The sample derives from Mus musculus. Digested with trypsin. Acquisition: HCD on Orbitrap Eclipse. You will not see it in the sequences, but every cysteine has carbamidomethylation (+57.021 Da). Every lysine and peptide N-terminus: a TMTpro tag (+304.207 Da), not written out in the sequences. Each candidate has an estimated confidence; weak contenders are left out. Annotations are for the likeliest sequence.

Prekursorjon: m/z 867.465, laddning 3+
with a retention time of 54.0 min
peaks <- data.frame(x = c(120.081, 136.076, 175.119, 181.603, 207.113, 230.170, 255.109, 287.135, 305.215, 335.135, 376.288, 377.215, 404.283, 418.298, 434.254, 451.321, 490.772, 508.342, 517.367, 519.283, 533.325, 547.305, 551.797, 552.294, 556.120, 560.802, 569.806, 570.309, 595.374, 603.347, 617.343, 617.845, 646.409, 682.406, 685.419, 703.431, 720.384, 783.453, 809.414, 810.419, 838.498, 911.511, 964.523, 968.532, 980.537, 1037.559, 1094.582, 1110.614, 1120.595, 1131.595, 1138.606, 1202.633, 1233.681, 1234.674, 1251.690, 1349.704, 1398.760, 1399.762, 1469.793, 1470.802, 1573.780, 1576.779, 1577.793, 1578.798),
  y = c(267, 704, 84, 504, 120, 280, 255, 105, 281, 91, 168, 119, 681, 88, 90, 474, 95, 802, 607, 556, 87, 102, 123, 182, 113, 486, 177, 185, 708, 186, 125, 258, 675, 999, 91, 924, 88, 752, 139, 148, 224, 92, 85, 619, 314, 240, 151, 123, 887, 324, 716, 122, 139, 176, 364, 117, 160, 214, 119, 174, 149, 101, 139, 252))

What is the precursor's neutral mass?
2599.373 Da, i.e. (m/z − 1.00728) × 3.

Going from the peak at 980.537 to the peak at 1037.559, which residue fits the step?
The peaks are 57.022 apart, matching glycine (G) with residue mass 57.021.

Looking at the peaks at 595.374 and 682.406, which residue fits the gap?
For a gap of 87.032, the match is serine (S), with residue mass 87.032.

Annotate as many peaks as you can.
451.32 y1, 508.34 y2, 595.37 y3, 682.41 y4, 783.45 y5, 911.51 y6, 968.53 y7, 1131.60 y8, 1202.63 y9, 1349.70 y10, 404.28 b1, 517.37 b2, 646.41 b3, 703.43 b4, 980.54 b6, 1037.56 b7, 1138.61 b8, 1251.69 b9, 1398.76 b10, 1469.79 b11, 685.42 b4-H2O, 1120.60 b8-H2O, 1233.68 b9-H2O, 1234.67 b9-NH3, 376.29 a1, 1110.61 a8, 287.14 int GQT, 335.14 int GYN, 120.08 F immonium, 136.08 Y immonium, 305.22 cleaved tag, 1399.76 b10 13C, 1470.80 b11 13C

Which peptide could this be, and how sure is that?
{"VLEGYNGTIFAYGQTSSGK": "very strong"}

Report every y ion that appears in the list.
y1, y2, y3, y4, y5, y6, y7, y8, y9 and y10.

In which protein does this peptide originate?
Kinesin-1 heavy chain (Kif5b, Q61768), residues 73 to 91 (other genes whose proteins hold it: 3).